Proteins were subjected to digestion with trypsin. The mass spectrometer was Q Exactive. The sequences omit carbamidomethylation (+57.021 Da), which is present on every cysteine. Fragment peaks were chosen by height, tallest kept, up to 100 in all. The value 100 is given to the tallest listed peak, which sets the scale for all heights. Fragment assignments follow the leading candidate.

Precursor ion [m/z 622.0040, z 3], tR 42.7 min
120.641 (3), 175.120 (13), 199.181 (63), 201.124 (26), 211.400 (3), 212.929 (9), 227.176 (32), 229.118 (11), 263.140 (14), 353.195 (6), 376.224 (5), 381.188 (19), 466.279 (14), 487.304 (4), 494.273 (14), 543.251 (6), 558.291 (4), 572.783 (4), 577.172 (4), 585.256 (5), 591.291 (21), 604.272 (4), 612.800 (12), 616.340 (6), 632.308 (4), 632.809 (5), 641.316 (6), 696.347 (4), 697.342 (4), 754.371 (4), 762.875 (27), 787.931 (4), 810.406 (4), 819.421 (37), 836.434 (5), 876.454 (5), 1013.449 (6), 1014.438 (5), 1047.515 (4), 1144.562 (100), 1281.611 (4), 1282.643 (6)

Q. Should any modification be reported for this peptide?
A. No, there is none to report.

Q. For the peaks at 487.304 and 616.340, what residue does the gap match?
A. Peak-to-peak difference 129.036; matches glutamate (E), residue mass 129.043.

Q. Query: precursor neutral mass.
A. 1862.990 Da, which is the difference m/z − 1.00728 multiplied by 3.

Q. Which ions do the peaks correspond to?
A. {"175.12": "y(1)+", "487.30": "y(4)+", "616.34": "y(5)+", "1047.52": "y(9)+", "1144.56": "y(10)+", "572.78": "y(10)++", "1281.61": "y(11)+", "641.32": "y(11)++", "762.88": "y(14)++", "819.42": "y(15)++", "227.18": "b(2)+", "632.31": "y(11)-H2O++", "632.81": "y(11)-NH3++", "754.37": "y(14)-NH3++", "810.41": "y(15)-H2O++", "836.43": "b(16)-H2O++", "199.18": "a(2)+", "201.12": "internal IS", "381.19": "internal SGVH"}

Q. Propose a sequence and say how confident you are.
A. LLISGVHPSTNEEALQR
Conf.: secure, 99%
Alternative assignments: -

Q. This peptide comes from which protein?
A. DUF218 domain-containing protein (BruAb1_1970, Q57AR0), residues 73 to 89.

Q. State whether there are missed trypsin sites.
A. Missed cleavages: none.